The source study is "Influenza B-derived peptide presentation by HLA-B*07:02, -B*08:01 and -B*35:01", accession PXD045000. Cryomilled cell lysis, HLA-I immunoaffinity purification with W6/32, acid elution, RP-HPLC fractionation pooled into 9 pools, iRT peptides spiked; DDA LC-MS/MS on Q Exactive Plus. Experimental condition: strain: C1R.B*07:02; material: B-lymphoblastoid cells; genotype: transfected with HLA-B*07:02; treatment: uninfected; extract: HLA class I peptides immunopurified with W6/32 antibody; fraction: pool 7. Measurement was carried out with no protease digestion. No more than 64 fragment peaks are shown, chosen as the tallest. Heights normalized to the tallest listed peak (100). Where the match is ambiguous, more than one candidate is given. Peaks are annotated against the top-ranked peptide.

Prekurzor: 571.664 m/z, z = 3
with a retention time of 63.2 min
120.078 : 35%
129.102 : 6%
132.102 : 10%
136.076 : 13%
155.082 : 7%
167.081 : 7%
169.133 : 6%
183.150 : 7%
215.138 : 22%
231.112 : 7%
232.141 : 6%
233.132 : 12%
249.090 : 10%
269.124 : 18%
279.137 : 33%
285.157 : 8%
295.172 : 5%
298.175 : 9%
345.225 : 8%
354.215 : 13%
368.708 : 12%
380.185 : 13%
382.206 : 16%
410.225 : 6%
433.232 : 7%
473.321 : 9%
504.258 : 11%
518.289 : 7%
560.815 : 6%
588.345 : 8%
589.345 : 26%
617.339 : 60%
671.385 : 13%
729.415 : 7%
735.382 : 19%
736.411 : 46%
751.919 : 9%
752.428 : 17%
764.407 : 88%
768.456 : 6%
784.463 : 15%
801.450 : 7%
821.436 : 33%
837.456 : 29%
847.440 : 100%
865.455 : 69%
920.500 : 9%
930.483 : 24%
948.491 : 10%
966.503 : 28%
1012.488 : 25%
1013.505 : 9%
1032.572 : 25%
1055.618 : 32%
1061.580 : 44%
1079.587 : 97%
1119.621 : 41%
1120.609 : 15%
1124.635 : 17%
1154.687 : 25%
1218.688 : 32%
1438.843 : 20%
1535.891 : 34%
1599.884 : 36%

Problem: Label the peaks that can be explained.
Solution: 1119.62 = y(10)+ | 1599.88 = y(15)+ | 1535.89 = y(15)-CH4SO+ | 1055.62 = y(10)-CH4SO+ | 1218.69 = y(11)+ | 1032.57 = y(9)+ | 1154.69 = y(11)-CH4SO+ | 1438.84 = y(14)-CH4SO+ | 735.38 = y(6)+ | 752.43 = b(8)+ | 382.21 = b(4)+ | 784.46 = y(7)-CH4SO+ | 671.39 = y(6)-CH4SO+ | 354.22 = a(4)+ | 473.32 = y(4)+ | 751.92 = y(14)++ | 588.35 = y(5)+ | 345.23 = y(3)+ | 183.15 = a(2)+ | 232.14 = y(2)+

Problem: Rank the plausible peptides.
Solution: LPGNIVSALLM(+15.99)DKIGR
How sure: secure, 99%
Lower-ranked matches: none in contention
Looks chimeric with: SPRYIFTM(+15.99)L, charge 2, m/z 572.30; its peaks: 132.10 = y(1)+ | 279.14 = y(2)+ | 380.19 = y(3)+ | 504.26 = b(4)+ | 617.34 = b(5)+ | 764.41 = b(6)+ | 865.46 = b(7)+ | 1012.49 = b(8)+